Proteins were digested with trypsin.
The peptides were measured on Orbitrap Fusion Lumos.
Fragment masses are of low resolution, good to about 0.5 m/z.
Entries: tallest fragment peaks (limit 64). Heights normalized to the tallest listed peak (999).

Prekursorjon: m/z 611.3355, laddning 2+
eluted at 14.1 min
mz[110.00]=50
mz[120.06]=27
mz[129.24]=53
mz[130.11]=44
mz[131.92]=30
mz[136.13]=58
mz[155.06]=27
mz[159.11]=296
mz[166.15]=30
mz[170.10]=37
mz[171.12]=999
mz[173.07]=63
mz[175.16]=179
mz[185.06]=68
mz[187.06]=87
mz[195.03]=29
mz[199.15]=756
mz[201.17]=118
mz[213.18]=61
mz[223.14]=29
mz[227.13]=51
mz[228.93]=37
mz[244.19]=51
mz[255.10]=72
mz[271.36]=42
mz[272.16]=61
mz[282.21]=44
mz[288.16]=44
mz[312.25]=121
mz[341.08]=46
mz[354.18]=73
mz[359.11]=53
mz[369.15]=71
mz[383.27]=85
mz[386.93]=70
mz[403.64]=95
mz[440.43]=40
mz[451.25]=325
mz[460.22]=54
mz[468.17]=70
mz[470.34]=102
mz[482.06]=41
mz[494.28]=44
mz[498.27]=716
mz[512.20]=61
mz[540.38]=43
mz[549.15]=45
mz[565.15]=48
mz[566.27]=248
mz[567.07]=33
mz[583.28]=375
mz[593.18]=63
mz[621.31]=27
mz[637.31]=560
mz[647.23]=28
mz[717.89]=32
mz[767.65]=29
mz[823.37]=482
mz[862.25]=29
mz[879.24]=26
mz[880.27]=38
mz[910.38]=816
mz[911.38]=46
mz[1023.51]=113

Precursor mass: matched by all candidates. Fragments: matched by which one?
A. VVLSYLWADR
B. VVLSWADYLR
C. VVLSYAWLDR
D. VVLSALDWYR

VVLSWADYLR, choice B. Matching the b and y ions to the spectrum gives 7 for A, 11 for B, 8 for C and 9 for D.

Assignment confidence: firm
Annotated peaks: {"175.16": "y1", "288.16": "y2", "451.25": "y3", "566.27": "y4", "637.31": "y5", "823.37": "y6", "910.38": "y7", "1023.51": "y8", "199.15": "b2", "312.25": "b3", "549.15": "y4-NH3", "171.12": "a2", "403.64": "y6-H2O(2+) or y6-NH3(2+)", "136.13": "imm. Y", "159.11": "imm. W", "911.38": "y7+i"}